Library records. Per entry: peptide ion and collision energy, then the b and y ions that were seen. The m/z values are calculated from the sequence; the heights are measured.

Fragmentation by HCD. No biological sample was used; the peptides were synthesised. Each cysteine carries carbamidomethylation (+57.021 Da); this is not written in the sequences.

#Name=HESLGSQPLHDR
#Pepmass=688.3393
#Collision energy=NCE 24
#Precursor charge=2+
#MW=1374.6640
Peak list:
175.12 [119] "y1"
267.11 [854] "b2"
467.22 [130] "b4"
619.81 [318] "y11++"
637.34 [313] "y5"
739.34 [187] "b7"
909.45 [333] "y8"
1109.57 [999] "y10"
1201.56 [177] "b11"
1238.61 [213] "y11"

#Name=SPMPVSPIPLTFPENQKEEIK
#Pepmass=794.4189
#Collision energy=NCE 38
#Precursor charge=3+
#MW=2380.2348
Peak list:
147.11 [412] "y1"
185.09 [999] "b2"
260.20 [200] "y2"
316.13 [139] "b3"
389.24 [59] "y3"
512.25 [199] "b5"
518.28 [97] "y4"
557.79 [359] "y9++"
599.29 [227] "b6"
631.32 [72] "y10++"
646.38 [179] "y5"
696.34 [111] "b7"
786.92 [252] "y13++"
809.42 [464] "b8"
888.48 [234] "y7"
1017.52 [126] "y8"
1114.57 [848] "y9"
1261.64 [238] "y10"
1362.69 [173] "y11"
1572.83 [221] "y13"

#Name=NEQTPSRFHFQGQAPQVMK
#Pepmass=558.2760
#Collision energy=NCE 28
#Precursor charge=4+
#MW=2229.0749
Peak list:
147.11 [259] "y1"
244.09 [144] "b2"
278.15 [126] "y2"
301.67 [431] "y5++"
337.19 [29] "y6++"
372.15 [30] "b3"
377.22 [143] "y3"
567.29 [106] "y10++"
586.64 [182] "y15+++"
602.33 [856] "y5"
620.32 [285] "y16+++"
663.00 [224] "y17+++"
673.37 [254] "y6"
686.82 [48] "b11++"
706.02 [303] "y18+++"
709.36 [999] "y12++"
715.33 [163] "b12++"
779.36 [176] "b13++"
787.41 [133] "y13++"
814.88 [100] "b14++"
858.45 [208] "y8"
879.45 [319] "y15++"
927.44 [40] "b16++"
986.51 [54] "y9"

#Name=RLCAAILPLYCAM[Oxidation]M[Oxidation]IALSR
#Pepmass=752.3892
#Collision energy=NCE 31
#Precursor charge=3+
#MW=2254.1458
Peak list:
175.12 [214] "y1"
262.15 [248] "y2"
343.19 [68] "b6++"
375.24 [193] "y3"
399.74 [149] "b7++"
446.27 [292] "y4"
448.26 [140] "b8++"
542.75 [48] "y9++"
559.36 [114] "y5"
572.30 [174] "b5"
624.28 [49] "y10++"
666.35 [42] "b11++"
685.38 [519] "b6"
706.39 [113] "y6"
729.35 [111] "y12++"
798.47 [999] "b7"
853.43 [136] "y7"
924.46 [182] "y8"
1008.60 [291] "b9"
1084.49 [164] "y9"
1171.67 [131] "b10"
1247.56 [100] "y10"
1331.70 [46] "b11"
1457.69 [46] "y12"

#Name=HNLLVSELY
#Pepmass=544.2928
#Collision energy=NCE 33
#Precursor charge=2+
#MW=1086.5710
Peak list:
182.08 [999] "y1"
239.64 [27] "b4++"
252.11 [260] "b2"
295.17 [332] "y2"
332.69 [36] "b6++"
365.19 [285] "b3"
478.28 [570] "b4"
577.35 [649] "b5"
664.38 [184] "b6"
793.42 [977] "b7"
906.50 [195] "b8"

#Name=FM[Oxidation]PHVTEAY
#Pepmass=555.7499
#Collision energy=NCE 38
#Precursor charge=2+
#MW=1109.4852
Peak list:
182.08 [999] "y1"
253.12 [135] "y2"
295.11 [138] "b2"
365.17 [24] "b6++"
382.16 [30] "y3"
529.22 [169] "b4"
628.29 [96] "b5"
729.34 [53] "b6"
816.39 [45] "y7"
858.38 [92] "b7"
929.42 [31] "b8"

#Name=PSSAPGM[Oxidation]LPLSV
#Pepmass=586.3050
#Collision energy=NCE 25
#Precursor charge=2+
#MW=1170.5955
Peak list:
118.09 [123] "y1"
185.09 [52] "b2"
205.12 [786] "y2"
272.12 [84] "b3"
318.20 [17] "y3"
343.16 [395] "b4"
415.26 [792] "y4"
440.21 [28] "b5"
497.24 [54] "b6"
528.34 [291] "y5"
644.27 [339] "b7"
732.40 [23] "y7"
757.35 [999] "b8"
829.45 [659] "y8"
854.41 [63] "b9"
967.49 [546] "b10"
1054.52 [85] "b11"

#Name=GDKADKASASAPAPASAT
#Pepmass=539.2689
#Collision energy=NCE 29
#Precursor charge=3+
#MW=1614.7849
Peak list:
120.07 [239] "y1"
173.06 [16] "b2"
191.10 [123] "y2"
278.13 [25] "y3"
301.15 [6] "b3"
343.68 [11] "b7++"
349.17 [5] "y4"
372.19 [34] "b4"
387.19 [14] "b8++"
422.71 [34] "b9++"
446.22 [69] "y5"
466.23 [37] "b10++"
487.21 [51] "b5"
501.75 [176] "b11++"
550.27 [140] "b12++"
585.79 [999] "b13++"
614.31 [13] "y7"
615.31 [27] "b6"
634.32 [74] "b14++"
669.84 [187] "b15++"
686.35 [28] "b7"
713.35 [88] "b16++"
748.87 [29] "b17++"
773.38 [27] "b8"
844.42 [41] "b9"
931.45 [29] "b10"
1002.49 [156] "b11"
1099.54 [11] "b12"
1170.57 [138] "b13"

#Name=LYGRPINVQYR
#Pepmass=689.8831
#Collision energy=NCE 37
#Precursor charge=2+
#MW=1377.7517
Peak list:
175.12 [371] "y1"
277.15 [134] "b2"
334.18 [39] "b3"
338.18 [68] "y2"
407.73 [38] "b7++"
445.25 [74] "y7++"
457.27 [26] "b8++"
466.24 [59] "y3"
490.28 [263] "b4"
521.30 [20] "b9++"
523.30 [14] "y8++"
551.81 [70] "y9++"
565.31 [59] "y4"
587.33 [14] "b5"
633.34 [56] "y10++"
679.35 [171] "y5"
700.41 [40] "b6"
792.44 [59] "y6"
814.46 [193] "b7"
889.49 [999] "y7"
913.53 [116] "b8"
1041.58 [121] "b9"
1204.65 [40] "b10"

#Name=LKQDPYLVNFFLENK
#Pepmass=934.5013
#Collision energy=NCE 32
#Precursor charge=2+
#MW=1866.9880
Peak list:
147.11 [204] "y1"
242.19 [738] "b2"
261.16 [599] "y2"
370.24 [535] "b3"
390.20 [239] "y3"
485.27 [640] "b4"
503.28 [274] "y4"
650.35 [223] "y5"
797.42 [147] "y6"
858.47 [112] "b7"
911.46 [461] "y7"
957.54 [131] "b8"
1010.53 [275] "y8"
1365.72 [141] "b11"
1383.73 [999] "y11"
1478.80 [142] "b12"
1498.76 [256] "y12"
1626.82 [112] "y13"

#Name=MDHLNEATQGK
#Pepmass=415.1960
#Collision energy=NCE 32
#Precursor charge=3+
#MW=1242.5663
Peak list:
147.11 [210] "y1"
204.13 [870] "y2"
217.12 [40] "y4++"
306.13 [76] "b5++"
332.19 [317] "y3"
370.66 [77] "b6++"
384.13 [608] "b3"
433.24 [999] "y4"
497.22 [274] "b4"
499.26 [68] "y9++"
504.28 [422] "y5"
556.77 [112] "y10++"
611.26 [370] "b5"
633.32 [147] "y6"
740.30 [311] "b6"
747.36 [134] "y7"
811.34 [38] "b7"
860.45 [118] "y8"

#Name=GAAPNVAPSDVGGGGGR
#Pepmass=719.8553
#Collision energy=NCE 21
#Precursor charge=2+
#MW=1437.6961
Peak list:
175.12 [16] "y1"
200.10 [19] "b3"
297.16 [13] "b4"
346.18 [12] "y4"
411.20 [16] "b5"
460.23 [41] "y6"
510.27 [247] "b6"
559.29 [18] "y7"
581.30 [287] "b7"
620.31 [999] "y14++"
655.83 [191] "y15++"
858.41 [515] "y10"
929.44 [284] "y11"
1028.51 [27] "y12"
1239.61 [26] "y14"